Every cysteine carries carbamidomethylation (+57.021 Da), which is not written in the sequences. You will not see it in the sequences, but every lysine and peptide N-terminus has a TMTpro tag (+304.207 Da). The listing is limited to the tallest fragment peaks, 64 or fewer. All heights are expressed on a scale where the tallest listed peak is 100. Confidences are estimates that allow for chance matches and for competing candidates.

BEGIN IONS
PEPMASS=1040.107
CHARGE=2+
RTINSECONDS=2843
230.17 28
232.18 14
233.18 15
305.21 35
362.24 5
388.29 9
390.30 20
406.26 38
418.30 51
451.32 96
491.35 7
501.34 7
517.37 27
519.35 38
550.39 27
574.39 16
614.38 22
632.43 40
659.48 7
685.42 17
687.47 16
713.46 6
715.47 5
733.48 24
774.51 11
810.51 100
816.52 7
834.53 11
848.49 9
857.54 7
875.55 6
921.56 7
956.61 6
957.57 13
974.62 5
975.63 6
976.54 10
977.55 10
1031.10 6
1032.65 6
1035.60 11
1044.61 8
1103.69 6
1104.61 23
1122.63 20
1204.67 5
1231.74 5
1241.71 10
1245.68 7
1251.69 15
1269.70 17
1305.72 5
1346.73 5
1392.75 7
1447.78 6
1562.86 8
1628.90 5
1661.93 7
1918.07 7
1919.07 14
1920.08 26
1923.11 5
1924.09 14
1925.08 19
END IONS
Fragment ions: y1 at 451.32, y2 at 550.39, y3 at 713.46, y4 at 810.51, y5 at 957.57, y6 at 1044.61, y8 at 1245.68, y9 at 1346.73, y10 at 1447.78, b1 at 406.26, b2 at 519.35, b3 at 632.43, b4 at 733.48, b5 at 834.53, b6 at 921.56, b7 at 1035.60, b8 at 1122.63, b9 at 1269.70, b12 at 1628.90, b2-H2O at 501.34, b4-H2O at 715.47, b5-H2O at 816.52, b9-H2O at 1251.69, a2 at 491.35, a9 at 1241.71, parent-H2O++ at 1031.10, whole tag at 305.21
Putative IDs:
#1 TILTTSNSFPYVK (99%)
Formula: C84[13C]14H157N17[15N]4O27
Theoretical neutral mass: 2078.1909 Da
Cleavages seen: 12 of 12
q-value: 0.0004

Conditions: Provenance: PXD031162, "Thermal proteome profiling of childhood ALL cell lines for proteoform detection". In terms of species, the sample is from Homo sapiens. Conditions of this sample: material: cells; health: childhood B cell precursor acute lymphoblastic leukemia; extract: soluble protein after heat treatment; fraction: 56. Enzyme used for proteolysis: trypsin. Note that the data were acquired on Q Exactive HF with HCD fragmentation.